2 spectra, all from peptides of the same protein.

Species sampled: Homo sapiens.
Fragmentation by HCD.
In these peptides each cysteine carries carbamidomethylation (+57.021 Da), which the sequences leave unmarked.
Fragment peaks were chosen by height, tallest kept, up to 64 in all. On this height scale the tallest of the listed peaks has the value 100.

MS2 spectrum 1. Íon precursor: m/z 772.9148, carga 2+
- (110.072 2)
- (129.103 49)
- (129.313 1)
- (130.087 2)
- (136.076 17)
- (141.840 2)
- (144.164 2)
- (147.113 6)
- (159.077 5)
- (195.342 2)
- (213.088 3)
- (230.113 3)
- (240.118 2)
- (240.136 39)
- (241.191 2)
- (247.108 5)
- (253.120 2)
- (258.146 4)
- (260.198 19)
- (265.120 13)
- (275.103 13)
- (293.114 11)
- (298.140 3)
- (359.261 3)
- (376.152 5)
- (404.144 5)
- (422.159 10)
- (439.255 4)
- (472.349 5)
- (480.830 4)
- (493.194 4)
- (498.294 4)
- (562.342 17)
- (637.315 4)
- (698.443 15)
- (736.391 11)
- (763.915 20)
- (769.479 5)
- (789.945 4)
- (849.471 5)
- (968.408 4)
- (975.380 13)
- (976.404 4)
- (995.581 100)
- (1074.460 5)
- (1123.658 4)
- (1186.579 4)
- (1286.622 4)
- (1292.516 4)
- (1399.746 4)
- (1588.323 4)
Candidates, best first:
1. EYEKPEAPELVLK - almost certain, 99%
Peaks accounted for:
- (110.072 2) ?
- (129.103 49) y1-H2O
- (129.313 1) ?
- (130.087 2) y1-NH3
- (136.076 17) imm Y
- (141.840 2) ?
- (144.164 2) ?
- (147.113 6) y1
- (159.077 5) ?
- (195.342 2) ?
- (213.088 3) ?
- (230.113 3) ?
- (240.118 2) ?
- (240.136 39) int(EK-H2O)
- (241.191 2) ?
- (247.108 5) ?
- (253.120 2) ?
- (258.146 4) int(EK)
- (260.198 19) y2
- (265.120 13) a2
- (275.103 13) b2-H2O
- (293.114 11) b2
- (298.140 3) int(PEA)
- (359.261 3) y3
- (376.152 5) ?
- (404.144 5) b3-H2O
- (422.159 10) b3
- (439.255 4) int(PELV)
- (472.349 5) y4
- (480.830 4) ?
- (493.194 4) ?
- (498.294 4) y9++
- (562.342 17) y10++
- (637.315 4) ?
- (698.443 15) y6
- (736.391 11) ?
- (763.915 20) parent-H2O++
- (769.479 5) y7
- (789.945 4) ?
- (849.471 5) ?
- (968.408 4) ?
- (975.380 13) ?
- (976.404 4) ?
- (995.581 100) y9
- (1074.460 5) ?
- (1123.658 4) y10
- (1186.579 4) b10
- (1286.622 4) ?
- (1292.516 4) ?
- (1399.746 4) ?
- (1588.323 4) ?

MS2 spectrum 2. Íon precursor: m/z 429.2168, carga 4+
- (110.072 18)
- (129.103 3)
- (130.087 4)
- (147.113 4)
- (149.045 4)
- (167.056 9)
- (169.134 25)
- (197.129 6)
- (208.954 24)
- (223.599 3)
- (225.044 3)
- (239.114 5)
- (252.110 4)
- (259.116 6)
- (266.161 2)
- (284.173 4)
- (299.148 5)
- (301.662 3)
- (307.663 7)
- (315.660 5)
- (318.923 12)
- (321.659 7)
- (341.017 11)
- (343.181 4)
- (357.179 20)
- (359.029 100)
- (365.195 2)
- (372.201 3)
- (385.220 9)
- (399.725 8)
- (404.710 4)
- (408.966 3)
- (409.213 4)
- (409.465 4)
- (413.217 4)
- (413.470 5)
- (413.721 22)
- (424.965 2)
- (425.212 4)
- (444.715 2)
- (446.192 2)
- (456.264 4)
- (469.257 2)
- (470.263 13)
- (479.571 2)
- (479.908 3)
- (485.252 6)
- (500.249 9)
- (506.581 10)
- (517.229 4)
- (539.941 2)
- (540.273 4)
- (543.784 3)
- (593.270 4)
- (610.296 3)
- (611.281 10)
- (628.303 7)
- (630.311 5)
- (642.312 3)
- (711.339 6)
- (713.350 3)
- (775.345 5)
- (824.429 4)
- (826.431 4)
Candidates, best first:
1. PVHNGHALLM(+15.99)QDTHK - highly likely, 90%
Peaks accounted for:
- (110.072 18) imm H
- (129.103 3) y1-H2O
- (130.087 4) y1-NH3
- (147.113 4) y1
- (149.045 4) ?
- (167.056 9) ?
- (169.134 25) a2
- (197.129 6) b2
- (208.954 24) ?
- (223.599 3) ?
- (225.044 3) ?
- (239.114 5) int(TH)
- (252.110 4) int(HN)
- (259.116 6) y6+++
- (266.161 2) y2-H2O
- (284.173 4) y2
- (299.148 5) ?
- (301.662 3) ?
- (307.663 7) ?
- (315.660 5) ?
- (318.923 12) ?
- (321.659 7) b6++
- (341.017 11) ?
- (343.181 4) ?
- (357.179 20) b7++
- (359.029 100) ?
- (365.195 2) ?
- (372.201 3) ?
- (385.220 9) y3
- (399.725 8) ?
- (404.710 4) b8-H2O++
- (408.966 3) ?
- (409.213 4) ?
- (409.465 4) ?
- (413.217 4) parent-CH4SO++++
- (413.470 5) parent-CH4SO++++ iso1
- (413.721 22) b8++
- (424.965 2) parent-NH3++++
- (425.212 4) ?
- (444.715 2) y7++
- (446.192 2) int(HNGH)
- (456.264 4) ?
- (469.257 2) ?
- (470.263 13) b9++
- (479.571 2) ?
- (479.908 3) ?
- (485.252 6) ?
- (500.249 9) y4
- (506.581 10) y13+++
- (517.229 4) ?
- (539.941 2) ?
- (540.273 4) ?
- (543.784 3) b10++
- (593.270 4) ?
- (610.296 3) y5-H2O
- (611.281 10) y5-NH3
- (628.303 7) y5
- (630.311 5) ?
- (642.312 3) b6
- (711.339 6) ?
- (713.350 3) b7
- (775.345 5) y6
- (824.429 4) y7-CH4SO
- (826.431 4) b8

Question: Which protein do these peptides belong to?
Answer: Bifunctional 3'-phosphoadenosine 5'-phosphosulfate synthase 1 (PAPSS1, O43252).

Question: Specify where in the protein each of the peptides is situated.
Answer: EYEKPEAPELVLK (191-203), PVHNGHALLMQDTHK (423-437).

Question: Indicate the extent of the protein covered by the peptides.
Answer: Sequence coverage is 4% (28 of 624 residues).